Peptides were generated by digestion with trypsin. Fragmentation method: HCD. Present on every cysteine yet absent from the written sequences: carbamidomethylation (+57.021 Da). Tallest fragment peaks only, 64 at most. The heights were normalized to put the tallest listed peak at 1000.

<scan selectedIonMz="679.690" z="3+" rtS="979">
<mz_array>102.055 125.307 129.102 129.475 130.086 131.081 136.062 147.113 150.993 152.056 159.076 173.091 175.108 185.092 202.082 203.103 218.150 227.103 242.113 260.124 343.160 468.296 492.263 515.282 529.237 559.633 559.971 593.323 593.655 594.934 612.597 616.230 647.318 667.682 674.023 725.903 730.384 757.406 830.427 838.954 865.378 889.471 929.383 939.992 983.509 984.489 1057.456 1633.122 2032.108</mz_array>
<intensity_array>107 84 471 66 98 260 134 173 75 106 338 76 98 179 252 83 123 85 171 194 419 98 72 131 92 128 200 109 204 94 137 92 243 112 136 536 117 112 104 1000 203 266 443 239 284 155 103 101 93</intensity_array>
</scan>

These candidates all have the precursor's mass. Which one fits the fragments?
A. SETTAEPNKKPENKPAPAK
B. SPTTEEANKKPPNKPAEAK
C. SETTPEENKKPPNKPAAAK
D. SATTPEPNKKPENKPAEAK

The peptide is SATTPEPNKKPENKPAEAK (D). Matches among the b and y ions: 2 for A, 5 for B, 2 for C and 12 for D.

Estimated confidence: very high
Peaks accounted for:
147.113 y1+
218.150 y2+
515.282 y5+
757.406 y7+
983.509 y9+
492.263 y9++
725.903 y13++
838.954 y15++
889.471 y16++
939.992 y17++
159.076 b2+
260.124 b3+
129.102 y1-H2O+
130.086 y1-NH3+
830.427 y15-NH3++
242.113 b3-H2O+
343.160 b4-H2O+
131.081 a2+
674.023 prec-NH3+++
173.091 int AT
175.108 int TT-CO
185.092 int TT-H2O
203.103 int TT
227.103 int PE
102.055 imm(E)